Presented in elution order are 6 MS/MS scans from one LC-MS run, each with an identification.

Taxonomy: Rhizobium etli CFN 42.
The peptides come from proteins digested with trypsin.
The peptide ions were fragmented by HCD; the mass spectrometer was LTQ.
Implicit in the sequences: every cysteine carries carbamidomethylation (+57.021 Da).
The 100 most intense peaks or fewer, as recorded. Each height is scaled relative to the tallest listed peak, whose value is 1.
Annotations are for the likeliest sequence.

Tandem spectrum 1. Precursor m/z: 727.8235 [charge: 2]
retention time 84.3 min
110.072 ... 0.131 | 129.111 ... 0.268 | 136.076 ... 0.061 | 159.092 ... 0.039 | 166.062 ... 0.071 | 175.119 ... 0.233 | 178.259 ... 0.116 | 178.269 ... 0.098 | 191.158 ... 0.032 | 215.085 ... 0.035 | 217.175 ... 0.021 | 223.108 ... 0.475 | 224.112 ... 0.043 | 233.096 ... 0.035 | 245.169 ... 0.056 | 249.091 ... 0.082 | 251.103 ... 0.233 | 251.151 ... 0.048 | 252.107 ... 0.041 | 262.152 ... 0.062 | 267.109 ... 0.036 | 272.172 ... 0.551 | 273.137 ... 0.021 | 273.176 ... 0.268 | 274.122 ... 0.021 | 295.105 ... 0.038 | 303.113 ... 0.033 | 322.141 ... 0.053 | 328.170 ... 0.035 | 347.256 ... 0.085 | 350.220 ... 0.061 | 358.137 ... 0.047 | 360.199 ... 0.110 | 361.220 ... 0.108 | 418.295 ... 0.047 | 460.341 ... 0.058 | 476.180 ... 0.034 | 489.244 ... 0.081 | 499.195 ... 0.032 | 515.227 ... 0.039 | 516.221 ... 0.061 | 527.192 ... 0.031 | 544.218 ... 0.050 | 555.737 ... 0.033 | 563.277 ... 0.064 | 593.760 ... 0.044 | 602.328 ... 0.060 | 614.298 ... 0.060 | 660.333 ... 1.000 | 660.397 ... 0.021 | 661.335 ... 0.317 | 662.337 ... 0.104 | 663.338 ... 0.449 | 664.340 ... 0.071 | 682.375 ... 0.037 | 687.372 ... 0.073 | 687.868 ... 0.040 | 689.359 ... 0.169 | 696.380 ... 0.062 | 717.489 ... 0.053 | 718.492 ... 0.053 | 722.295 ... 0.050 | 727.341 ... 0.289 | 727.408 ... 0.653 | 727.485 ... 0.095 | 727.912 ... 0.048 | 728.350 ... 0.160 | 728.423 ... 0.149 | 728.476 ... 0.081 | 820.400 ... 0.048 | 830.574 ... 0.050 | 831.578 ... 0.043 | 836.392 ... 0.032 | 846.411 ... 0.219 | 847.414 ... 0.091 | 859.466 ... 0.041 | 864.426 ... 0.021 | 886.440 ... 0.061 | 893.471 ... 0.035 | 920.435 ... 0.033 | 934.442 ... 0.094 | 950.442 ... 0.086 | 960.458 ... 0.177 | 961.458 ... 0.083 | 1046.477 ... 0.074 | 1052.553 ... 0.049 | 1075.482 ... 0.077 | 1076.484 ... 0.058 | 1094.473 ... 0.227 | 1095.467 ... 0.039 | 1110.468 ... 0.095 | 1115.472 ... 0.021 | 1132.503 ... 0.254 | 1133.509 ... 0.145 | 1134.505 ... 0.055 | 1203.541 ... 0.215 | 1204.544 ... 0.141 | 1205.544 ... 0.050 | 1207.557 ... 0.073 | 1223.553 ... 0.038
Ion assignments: 136.076 immonium Y, 159.092 immonium W, 175.119 y1, 223.108 a2, 224.112 a2 13C, 233.096 b2-18, 251.103 b2, 252.107 b2 13C, 262.152 y2, 322.141 b3, 358.137 internal AGDN, 361.220 y3, 476.180 b5-18, 563.277 y5, 593.760 y11-17^2+, 660.333 y6, 661.335 y6 13C, 662.337 y6 13C2, 846.411 y7, 847.414 y7 13C, 960.458 y8, 961.458 y8 13C, 1075.482 y9, 1076.484 y9 13C, 1115.472 y10-17, 1132.503 y10, 1133.509 y10 13C, 1134.505 y10 13C2, 1203.541 y11, 1204.544 y11 13C, 1205.544 y11 13C2
Ranking:
#1 SYAGDNWPSDVSR with an M+1 precursor, near certain, 99%
Calculated mass: 1452.6270 Da
Observed mass: 1453.632 Da (M+1 peak)

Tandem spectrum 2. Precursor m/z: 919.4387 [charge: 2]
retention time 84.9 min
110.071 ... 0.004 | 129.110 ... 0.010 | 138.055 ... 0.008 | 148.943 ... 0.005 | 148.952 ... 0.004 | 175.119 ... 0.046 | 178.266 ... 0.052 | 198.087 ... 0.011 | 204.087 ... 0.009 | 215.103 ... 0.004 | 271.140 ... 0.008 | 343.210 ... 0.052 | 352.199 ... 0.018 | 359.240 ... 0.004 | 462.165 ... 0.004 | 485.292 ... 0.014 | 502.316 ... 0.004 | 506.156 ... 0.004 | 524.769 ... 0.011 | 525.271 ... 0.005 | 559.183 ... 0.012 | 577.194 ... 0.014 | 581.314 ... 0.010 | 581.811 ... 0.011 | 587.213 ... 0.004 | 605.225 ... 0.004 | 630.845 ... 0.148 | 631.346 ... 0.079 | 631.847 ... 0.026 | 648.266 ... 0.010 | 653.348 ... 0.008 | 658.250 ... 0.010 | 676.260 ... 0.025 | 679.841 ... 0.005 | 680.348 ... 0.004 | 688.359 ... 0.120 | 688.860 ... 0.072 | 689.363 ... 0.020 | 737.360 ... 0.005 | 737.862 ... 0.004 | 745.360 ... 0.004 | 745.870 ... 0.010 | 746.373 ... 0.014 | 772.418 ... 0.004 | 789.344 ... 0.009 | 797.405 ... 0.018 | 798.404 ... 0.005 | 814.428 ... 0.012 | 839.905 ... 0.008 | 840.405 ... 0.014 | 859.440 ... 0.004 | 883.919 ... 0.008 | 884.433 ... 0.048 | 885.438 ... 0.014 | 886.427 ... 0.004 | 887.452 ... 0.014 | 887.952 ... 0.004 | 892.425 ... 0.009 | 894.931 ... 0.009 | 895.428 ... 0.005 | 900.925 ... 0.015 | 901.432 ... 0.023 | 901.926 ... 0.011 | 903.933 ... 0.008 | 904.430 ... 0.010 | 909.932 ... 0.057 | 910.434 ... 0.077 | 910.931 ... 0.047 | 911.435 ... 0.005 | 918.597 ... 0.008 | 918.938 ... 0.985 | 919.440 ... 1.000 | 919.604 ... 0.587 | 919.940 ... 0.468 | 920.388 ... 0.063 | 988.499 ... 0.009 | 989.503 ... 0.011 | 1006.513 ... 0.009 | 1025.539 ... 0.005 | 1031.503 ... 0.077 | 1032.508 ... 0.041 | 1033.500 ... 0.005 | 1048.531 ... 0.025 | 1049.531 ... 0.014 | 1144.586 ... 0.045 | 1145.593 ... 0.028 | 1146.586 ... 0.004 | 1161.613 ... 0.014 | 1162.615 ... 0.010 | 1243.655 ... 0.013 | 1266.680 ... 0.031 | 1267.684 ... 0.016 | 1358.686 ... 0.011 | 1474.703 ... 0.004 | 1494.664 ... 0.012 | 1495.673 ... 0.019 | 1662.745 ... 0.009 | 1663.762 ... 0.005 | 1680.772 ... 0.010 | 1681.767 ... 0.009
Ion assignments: 175.119 y1, 198.087 b3-18, 215.103 internal DV, 343.210 y3, 462.165 b5, 524.769 y10^2+, 525.271 y10^2+ 13C, 559.183 b6-18, 577.194 b6, 581.314 y11^2+, 581.811 y11^2+ 13C, 630.845 y12^2+, 631.346 y12^2+ 13C, 631.847 y12^2+ 13C2, 648.266 a7, 653.348 y6-17, 658.250 b7-18, 676.260 b7, 679.841 y13-17^2+, 680.348 y13-17^2+ 13C, 688.359 y13^2+, 688.860 y13^2+ 13C, 689.363 y13^2+ 13C2, 737.360 y14-17^2+, 737.862 y14-17^2+ 13C, 745.870 y14^2+, 746.373 y14^2+ 13C, 789.344 b8, 797.405 y8-17, 798.404 y8-17 13C, 814.428 y8, 839.905 y16^2+, 840.405 y16^2+ 13C, 884.433 y9-17, 885.438 y9-17 13C, 909.932 parent-18^2+, 910.434 parent-17^2+, 910.931 parent-17^2+ 13C, 911.435 parent-17^2+ 13C2, 918.938 parent^2+, 919.440 parent^2+ 13C, 919.940 parent^2+ 13C2, 1031.503 y10-17, 1032.508 y10-17 13C, 1048.531 y10, 1049.531 y10 13C, 1144.586 y11-17, 1145.593 y11-17 13C, 1146.586 y11-17 13C2, 1161.613 y11, 1162.615 y11 13C, 1243.655 y12-17, 1358.686 y13-17, 1494.664 b15, 1495.673 b15 13C, 1662.745 b17, 1663.762 b17 13C
Ranking:
#1 ASGMDDVIFSGSGNRPAR with an M+1 precursor, near certain, 99%
Calculated mass: 1835.8584 Da
Observed mass: 1836.863 Da (M+1 peak)

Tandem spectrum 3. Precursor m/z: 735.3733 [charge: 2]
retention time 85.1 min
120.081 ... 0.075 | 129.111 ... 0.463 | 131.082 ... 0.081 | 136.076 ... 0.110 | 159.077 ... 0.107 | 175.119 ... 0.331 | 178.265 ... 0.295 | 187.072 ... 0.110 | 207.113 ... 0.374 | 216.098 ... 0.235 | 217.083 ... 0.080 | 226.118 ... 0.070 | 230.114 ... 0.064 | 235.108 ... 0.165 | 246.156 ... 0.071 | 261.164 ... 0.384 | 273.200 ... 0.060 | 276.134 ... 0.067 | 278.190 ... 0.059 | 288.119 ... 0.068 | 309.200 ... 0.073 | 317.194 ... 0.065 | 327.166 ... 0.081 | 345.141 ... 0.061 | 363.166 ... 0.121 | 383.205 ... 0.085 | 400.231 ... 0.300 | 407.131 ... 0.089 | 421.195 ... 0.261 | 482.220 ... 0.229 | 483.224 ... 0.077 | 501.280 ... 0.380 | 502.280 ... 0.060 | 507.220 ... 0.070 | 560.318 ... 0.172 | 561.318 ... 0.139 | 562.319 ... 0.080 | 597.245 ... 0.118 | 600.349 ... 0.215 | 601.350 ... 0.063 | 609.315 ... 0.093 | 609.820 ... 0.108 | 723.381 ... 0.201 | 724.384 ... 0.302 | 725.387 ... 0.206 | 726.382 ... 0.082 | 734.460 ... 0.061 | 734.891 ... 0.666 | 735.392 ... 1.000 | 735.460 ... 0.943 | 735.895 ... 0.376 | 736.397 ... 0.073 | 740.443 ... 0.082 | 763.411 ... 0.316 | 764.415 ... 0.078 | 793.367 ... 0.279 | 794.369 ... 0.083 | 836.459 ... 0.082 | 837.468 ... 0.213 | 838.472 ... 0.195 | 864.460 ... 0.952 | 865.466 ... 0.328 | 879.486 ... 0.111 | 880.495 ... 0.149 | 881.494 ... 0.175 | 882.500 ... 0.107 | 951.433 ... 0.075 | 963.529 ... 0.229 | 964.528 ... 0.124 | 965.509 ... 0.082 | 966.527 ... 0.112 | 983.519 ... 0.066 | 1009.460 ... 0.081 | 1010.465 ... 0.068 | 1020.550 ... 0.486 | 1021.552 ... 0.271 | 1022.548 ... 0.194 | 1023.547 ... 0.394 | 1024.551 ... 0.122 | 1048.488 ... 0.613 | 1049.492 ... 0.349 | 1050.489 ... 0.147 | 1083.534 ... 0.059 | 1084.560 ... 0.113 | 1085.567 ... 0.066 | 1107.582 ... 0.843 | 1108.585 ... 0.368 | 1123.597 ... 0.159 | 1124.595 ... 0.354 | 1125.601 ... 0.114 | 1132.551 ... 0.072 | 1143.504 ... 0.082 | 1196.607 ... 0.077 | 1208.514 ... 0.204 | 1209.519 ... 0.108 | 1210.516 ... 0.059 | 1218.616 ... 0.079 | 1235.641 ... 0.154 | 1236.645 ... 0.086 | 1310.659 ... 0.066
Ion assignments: 120.081 immonium F, 136.076 immonium Y, 175.119 y1, 207.113 a2, 235.108 b2, 327.166 internal TPQ, 363.166 b3, 383.205 y3-17, 400.231 y3, 501.280 y4, 502.280 y4 13C, 507.220 b5, 600.349 y5, 601.350 y5 13C, 609.315 y11-18^2+, 609.820 y11-18^2+ 13C, 763.411 y6, 764.415 y6 13C, 864.460 y7, 865.466 y7 13C, 963.529 y8, 964.528 y8 13C, 1020.550 y9, 1021.552 y9 13C, 1022.548 y9 13C2, 1107.582 y10, 1108.585 y10 13C, 1218.616 y11-17, 1235.641 y11, 1236.645 y11 13C
Ranking:
#1 SFQSGVTYVTPQR, near certain, 99%
Calculated mass: 1468.7310 Da
Observed mass: 1468.732 Da

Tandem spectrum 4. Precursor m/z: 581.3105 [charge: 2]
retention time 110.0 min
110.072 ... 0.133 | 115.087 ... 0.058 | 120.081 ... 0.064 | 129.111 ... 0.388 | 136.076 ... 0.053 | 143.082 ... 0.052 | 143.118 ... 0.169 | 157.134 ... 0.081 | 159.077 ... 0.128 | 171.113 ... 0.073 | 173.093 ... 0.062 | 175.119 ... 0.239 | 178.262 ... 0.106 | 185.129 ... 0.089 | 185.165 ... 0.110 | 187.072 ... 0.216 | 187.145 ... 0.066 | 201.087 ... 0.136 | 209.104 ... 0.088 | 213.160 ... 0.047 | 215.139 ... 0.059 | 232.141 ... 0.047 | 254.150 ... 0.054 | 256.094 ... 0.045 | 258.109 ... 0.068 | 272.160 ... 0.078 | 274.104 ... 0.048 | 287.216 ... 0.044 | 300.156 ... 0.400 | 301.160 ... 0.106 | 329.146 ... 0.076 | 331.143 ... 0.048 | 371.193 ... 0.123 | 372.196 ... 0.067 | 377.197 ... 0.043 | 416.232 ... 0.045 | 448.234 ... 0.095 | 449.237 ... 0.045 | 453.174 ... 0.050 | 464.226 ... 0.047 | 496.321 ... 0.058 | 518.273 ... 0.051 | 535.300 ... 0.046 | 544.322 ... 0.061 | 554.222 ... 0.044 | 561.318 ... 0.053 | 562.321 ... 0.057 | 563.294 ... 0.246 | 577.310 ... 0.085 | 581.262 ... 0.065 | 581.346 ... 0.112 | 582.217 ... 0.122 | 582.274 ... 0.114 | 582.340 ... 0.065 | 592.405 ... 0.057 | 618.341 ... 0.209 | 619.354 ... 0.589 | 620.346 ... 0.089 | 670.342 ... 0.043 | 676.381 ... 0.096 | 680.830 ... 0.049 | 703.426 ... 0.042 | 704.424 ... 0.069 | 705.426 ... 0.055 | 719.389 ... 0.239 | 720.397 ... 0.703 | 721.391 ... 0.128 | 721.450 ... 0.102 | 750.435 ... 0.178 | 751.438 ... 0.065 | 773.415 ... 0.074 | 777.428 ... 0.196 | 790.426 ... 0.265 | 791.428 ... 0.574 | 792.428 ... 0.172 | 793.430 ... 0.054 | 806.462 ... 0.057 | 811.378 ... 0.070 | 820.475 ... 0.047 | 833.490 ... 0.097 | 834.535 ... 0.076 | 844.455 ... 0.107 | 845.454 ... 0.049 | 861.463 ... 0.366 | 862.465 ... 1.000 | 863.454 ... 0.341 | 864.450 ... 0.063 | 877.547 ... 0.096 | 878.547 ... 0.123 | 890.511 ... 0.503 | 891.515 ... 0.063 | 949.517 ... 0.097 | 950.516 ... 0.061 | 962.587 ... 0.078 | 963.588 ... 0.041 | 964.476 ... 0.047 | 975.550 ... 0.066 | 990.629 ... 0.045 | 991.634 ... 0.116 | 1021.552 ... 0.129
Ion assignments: 159.077 a2, 175.119 y1, 187.072 b2, 272.160 a3, 300.156 b3, 301.160 b3 13C, 371.193 b4, 372.196 b4 13C, 377.197 y3, 448.234 y4, 449.237 y4 13C, 561.318 y5, 562.321 y5 13C, 618.341 y6, 719.389 y7, 720.397 y7 13C, 790.426 y8, 791.428 y8 13C, 792.428 y8 13C2, 793.430 y8 13C3, 861.463 y9, 862.465 y9 13C
Ranking:
#1 DAIAATGLAAMR with an M+1 precursor, near certain, 99%
Calculated mass: 1159.6019 Da
Observed mass: 1160.606 Da (M+1 peak)

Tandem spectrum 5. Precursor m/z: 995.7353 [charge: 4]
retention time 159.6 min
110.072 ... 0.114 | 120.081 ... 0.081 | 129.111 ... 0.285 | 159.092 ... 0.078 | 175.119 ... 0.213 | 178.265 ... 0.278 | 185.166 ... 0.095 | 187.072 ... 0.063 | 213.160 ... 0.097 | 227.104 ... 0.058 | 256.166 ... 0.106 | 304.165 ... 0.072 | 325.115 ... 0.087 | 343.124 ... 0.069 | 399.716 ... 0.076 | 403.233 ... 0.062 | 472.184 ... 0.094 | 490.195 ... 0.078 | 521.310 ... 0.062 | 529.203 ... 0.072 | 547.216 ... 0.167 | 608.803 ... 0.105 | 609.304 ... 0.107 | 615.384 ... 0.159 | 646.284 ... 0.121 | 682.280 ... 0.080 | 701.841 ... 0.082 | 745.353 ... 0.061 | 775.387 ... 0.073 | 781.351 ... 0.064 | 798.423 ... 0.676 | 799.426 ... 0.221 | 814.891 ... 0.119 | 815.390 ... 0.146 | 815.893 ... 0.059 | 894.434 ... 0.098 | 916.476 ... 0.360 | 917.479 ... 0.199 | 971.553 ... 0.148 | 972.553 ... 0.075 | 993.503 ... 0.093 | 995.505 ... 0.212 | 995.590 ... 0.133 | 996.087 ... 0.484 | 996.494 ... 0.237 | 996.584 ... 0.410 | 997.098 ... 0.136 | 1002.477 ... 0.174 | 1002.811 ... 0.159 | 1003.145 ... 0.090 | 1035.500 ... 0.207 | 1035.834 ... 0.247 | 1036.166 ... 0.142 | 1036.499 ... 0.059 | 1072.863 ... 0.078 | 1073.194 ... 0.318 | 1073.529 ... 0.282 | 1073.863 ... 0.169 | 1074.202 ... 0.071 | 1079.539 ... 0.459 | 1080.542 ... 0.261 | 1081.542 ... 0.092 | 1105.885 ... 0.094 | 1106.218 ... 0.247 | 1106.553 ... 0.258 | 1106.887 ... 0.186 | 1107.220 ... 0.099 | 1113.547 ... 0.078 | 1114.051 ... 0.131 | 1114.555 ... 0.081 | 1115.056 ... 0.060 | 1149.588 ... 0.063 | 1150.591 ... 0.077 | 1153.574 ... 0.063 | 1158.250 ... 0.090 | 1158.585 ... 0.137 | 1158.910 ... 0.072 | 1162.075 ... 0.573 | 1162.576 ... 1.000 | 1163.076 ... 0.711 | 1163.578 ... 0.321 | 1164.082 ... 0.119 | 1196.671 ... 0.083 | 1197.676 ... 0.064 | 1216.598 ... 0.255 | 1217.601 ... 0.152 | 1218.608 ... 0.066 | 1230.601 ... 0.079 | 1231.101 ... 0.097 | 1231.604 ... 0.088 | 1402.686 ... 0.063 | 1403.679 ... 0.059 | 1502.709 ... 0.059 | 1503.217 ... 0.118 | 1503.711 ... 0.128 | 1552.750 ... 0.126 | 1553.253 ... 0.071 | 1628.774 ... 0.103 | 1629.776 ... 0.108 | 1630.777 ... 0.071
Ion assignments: 110.072 immonium H, 120.081 immonium F, 159.092 immonium W, 175.119 y1, 185.166 internal VI-28, 187.072 b2, 213.160 internal VI, 227.104 internal PE, 256.166 internal GVV, 304.165 y2, 343.124 b4-18, 403.233 y3, 490.195 b5-18, 521.310 internal PPQVV, 547.216 b6-18, 608.803 y10^2+, 609.304 y10^2+ 13C, 615.384 y5, 646.284 b7-18, 701.841 y11^2+, 745.353 b8-18, 814.891 y13^2+, 815.390 y13^2+ 13C, 815.893 y13^2+ 13C2, 916.476 y8, 917.479 y8 13C, 1072.863 y28^3+, 1073.194 y28^3+ 13C, 1073.529 y28^3+ 13C2, 1073.863 y28^3+ 13C3, 1079.539 y9, 1080.542 y9 13C, 1081.542 y9 13C2, 1105.885 y29^3+, 1106.218 y29^3+ 13C, 1106.553 y29^3+ 13C2, 1106.887 y29^3+ 13C3, 1113.547 y19^2+, 1114.051 y19^2+ 13C, 1114.555 y19^2+ 13C2, 1115.056 y19^2+ 13C3, 1162.075 y20^2+, 1162.576 y20^2+ 13C, 1163.076 y20^2+ 13C2, 1163.578 y20^2+ 13C3, 1216.598 y10, 1217.601 y10 13C, 1218.608 y10 13C2, 1230.601 y21^2+, 1231.101 y21^2+ 13C, 1231.604 y21^2+ 13C2, 1402.686 y11, 1403.679 y11 13C, 1502.709 y26^2+, 1503.217 y26^2+ 13C, 1503.711 y26^2+ 13C2, 1628.774 y13, 1629.776 y13 13C, 1630.777 y13 13C2
Ranking:
#1 EGSSFGVVIVTEDQAHPPQVVSSPEWHYGEDVLVER with an M+1 precursor, near certain, 98%
Calculated mass: 3977.9072 Da
Observed mass: 3978.912 Da (M+1 peak)

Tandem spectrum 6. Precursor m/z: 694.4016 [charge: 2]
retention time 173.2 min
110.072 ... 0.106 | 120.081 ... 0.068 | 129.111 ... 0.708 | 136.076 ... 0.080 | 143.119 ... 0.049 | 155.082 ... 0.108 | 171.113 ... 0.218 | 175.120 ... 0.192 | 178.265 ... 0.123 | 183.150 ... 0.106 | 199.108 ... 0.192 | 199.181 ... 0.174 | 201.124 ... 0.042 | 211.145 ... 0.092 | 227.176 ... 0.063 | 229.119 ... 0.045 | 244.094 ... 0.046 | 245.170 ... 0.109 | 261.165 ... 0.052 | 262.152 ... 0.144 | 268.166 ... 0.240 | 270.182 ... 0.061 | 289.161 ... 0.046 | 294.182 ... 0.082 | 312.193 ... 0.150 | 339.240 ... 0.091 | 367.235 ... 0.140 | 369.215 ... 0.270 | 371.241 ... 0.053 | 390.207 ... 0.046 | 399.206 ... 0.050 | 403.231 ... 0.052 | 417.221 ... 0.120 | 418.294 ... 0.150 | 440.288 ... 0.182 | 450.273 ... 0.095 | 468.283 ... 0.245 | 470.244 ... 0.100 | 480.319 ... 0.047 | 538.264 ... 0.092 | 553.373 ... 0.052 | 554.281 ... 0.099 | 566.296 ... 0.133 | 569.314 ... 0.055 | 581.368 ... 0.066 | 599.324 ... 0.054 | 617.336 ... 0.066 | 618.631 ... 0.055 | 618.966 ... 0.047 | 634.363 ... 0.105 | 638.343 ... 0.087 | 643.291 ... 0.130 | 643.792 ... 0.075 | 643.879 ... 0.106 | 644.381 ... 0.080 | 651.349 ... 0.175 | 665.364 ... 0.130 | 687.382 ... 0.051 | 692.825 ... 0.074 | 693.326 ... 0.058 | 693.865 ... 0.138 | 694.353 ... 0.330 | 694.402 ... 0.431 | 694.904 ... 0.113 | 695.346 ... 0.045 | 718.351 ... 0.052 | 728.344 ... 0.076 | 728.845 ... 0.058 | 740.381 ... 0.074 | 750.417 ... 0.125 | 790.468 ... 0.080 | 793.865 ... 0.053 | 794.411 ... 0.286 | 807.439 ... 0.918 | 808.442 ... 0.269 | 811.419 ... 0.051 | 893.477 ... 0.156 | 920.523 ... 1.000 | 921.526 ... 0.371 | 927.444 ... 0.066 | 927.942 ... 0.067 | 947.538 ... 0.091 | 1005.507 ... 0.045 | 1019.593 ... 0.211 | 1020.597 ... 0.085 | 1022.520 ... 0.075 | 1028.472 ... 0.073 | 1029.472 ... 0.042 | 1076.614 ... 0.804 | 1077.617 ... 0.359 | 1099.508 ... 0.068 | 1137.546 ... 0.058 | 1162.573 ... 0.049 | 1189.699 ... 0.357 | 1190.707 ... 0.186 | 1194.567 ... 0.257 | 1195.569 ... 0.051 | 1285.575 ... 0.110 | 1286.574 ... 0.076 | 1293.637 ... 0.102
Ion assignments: 120.081 immonium F, 171.113 a2, 175.120 y1, 183.150 internal PL-28, 199.108 b2, 211.145 internal PL, 262.152 y2, 268.166 internal PLG, 270.182 internal LGV, 294.182 b3-18, 312.193 b3, 367.235 internal PLGV, 369.215 b4, 390.207 internal IFE, 440.288 a5, 450.273 b5-18, 468.283 b5, 480.319 internal PLGVI, 538.264 y4, 553.373 a6, 581.368 b6, 643.879 y12^2+, 644.381 y12^2+ 13C, 651.349 y5, 694.402 parent^2+, 694.904 parent^2+ 13C, 750.417 y6, 807.439 y7, 808.442 y7 13C, 920.523 y8, 921.526 y8 13C, 1019.593 y9, 1020.597 y9 13C, 1076.614 y10, 1077.617 y10 13C, 1189.699 y11, 1190.707 y11 13C
Ranking:
#1 TPLGVIGVIFESR, near certain, 99%
Calculated mass: 1386.7871 Da
Observed mass: 1386.789 Da